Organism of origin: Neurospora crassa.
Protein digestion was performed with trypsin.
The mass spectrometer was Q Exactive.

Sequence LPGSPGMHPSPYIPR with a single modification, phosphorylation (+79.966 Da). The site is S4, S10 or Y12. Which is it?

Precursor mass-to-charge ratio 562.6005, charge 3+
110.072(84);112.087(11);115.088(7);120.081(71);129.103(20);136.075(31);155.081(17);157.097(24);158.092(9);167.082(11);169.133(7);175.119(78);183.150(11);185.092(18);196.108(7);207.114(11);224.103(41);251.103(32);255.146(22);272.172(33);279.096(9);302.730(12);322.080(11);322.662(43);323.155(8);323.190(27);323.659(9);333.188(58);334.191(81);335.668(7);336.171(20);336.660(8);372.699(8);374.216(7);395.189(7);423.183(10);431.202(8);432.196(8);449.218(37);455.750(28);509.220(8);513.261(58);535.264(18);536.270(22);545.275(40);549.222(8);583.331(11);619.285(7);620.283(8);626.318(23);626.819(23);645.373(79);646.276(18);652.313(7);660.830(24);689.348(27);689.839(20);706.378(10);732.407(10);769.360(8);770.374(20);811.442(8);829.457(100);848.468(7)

Evidence: y11(2+) at 626.318, y6 at 732.407 and y7 at 829.457. Fits S4. Does not fit S10. With the modification on S4 there is a fit to y5(2+) at 323.190, y5 at 645.373 and y7 at 829.457; with it on Y12 there is not. The residue carrying it is S4: LPGS(+79.97)PGMHPSPYIPR.

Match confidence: very strong, 99%
Explained peaks:
* 829.457 = y7
* 110.072 = imm(H)
* 645.373 = y5
* 175.119 = y1
* 272.172 = y2
* 136.075 = imm(Y)
* 323.190 = y5(2+)
* 660.830 = y12-H3PO4(2+)
* 626.819 = y11(2+) M+1
* 626.318 = y11(2+)
* 255.146 = y2-NH3
* 322.080 = PGS(+79.97) internal
* 112.087 = imm(R-NH3)
* 183.150 = a2
* 732.407 = y6
* 423.183 = PGMH internal
* 158.092 = y1-NH3
* 811.442 = y7-H2O